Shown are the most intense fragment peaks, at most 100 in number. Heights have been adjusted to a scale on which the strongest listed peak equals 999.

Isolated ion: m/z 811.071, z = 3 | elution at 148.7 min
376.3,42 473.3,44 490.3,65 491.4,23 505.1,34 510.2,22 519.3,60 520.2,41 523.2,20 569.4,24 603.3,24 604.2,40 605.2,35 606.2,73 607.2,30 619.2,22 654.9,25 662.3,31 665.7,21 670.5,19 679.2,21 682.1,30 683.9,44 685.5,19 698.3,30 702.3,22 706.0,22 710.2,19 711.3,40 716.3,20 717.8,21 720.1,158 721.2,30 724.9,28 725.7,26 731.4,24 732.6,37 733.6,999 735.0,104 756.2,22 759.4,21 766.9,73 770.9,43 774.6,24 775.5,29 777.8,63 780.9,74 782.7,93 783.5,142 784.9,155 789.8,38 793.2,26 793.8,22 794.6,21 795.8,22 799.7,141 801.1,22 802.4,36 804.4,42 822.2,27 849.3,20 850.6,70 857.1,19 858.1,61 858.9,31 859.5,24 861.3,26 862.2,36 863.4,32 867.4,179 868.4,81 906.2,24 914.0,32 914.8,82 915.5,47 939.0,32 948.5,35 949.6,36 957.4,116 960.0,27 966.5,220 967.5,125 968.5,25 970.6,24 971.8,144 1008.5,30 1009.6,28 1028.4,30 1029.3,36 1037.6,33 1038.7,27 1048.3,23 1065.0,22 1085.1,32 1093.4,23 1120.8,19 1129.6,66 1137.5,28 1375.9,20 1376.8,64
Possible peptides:
#1 [TMT6plex]-DFLGAAGFEDNVVFNSC[Carbamidomethyl]LAR (99%)
PTMs: a TMT 6/10/11-plex tag on the N-terminus and carbamidomethylation on C17 | Molecular formula: C105[13C]4H164N27[15N]O33S | Calculated mass: 2430.1841 Da | Explained intensity: 39% | Source protein: Histidine ammonia-lyase (PAPYR_117, A0ABQ8UWS1) | Residues: 844-863 | Protein's organism: Paratrimastix pyriformis | Precursor neutral mass: 2430.191 Da | Specificity: one end was not made by the enzyme
Peak assignments:
519.3  y(4)
662.3  b(4)
720.1  y(6)
721.2  y(6) 13C
733.6  b(12)^2
782.7  b(13)^2
804.4  b(6)
867.4  y(7)
868.4  y(7) 13C
957.4  b(16)^2
966.5  y(8)
967.5  y(8) 13C
1008.5  b(8)
1137.5  b(9)

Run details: Sample origin: Paratrimastix pyriformis. Experimental condition: material: cells; tmt channels: differential centrifugation subcellular fractions (LOPIT). enzyme=trypsin. For these measurements the instrument was Orbitrap Fusion and fragmentation was done by CID. Expect fragment mass errors of up to 0.5 m/z.